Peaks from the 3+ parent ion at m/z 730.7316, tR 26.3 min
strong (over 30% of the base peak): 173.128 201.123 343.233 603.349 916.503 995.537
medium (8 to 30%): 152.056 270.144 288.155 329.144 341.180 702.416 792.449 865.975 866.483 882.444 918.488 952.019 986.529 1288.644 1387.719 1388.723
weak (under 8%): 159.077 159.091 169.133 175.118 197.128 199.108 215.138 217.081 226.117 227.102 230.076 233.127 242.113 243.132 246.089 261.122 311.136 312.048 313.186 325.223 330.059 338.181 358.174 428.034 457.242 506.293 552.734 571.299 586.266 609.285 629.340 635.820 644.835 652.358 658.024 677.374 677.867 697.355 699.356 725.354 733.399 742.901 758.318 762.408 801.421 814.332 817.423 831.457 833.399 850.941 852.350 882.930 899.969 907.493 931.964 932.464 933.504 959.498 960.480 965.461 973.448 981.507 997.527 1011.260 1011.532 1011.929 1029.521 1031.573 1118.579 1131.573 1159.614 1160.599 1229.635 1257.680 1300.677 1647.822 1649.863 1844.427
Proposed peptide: SLSATFVRAPELSEVPYPVK (firm, 99%)
Mods: none | Precursor error: -0.1 ppm | From protein: Small ribosomal subunit protein uS4 (rpsD, B8H053) | Position in protein: 174-193
Peak assignments:
* 159.08 = int(SA)
* 169.13 = int(VP-CO)
* 173.13 = a2
* 197.13 = int(VP)
* 199.11 = int(PE-CO)
* 201.12 = b2
* 215.14 = int(EL-CO)
* 217.08 = int(SE)
* 227.10 = int(PE)
* 233.13 = int(PY-CO)
* 243.13 = int(EL)
* 261.12 = int(PY)
* 270.14 = b3-H2O
* 288.16 = b3
* 325.22 = y3-H2O
* 341.18 = b4-H2O
* 343.23 = y3
* 358.17 = int(PYP)
* 457.24 = int(VPYP)
* 506.29 = y4
* 571.30 = b11-H2O(2+)
* 603.35 = y5
* 629.34 = y11(2+)
* 702.42 = y6
* 742.90 = y13(2+)
* 792.45 = y14(2+)
* 831.46 = y7
* 865.98 = y15(2+)
* 866.48 = y15(2+) 13C
* 907.49 = y16-H2O(2+)
* 916.50 = y16(2+)
* 918.49 = y8
* 933.50 = b9
* 952.02 = y17(2+)
* 986.53 = y18-H2O(2+)
* 995.54 = y18(2+)
* 1031.57 = y9
* 1159.61 = b11
* 1160.60 = y10
* 1257.68 = y11

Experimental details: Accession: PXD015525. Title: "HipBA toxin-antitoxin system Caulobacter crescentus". The sample was sourced from Caulobacter vibrioides NA1000. Protein cleavage by trypsin. Acquired on Q Exactive with HCD.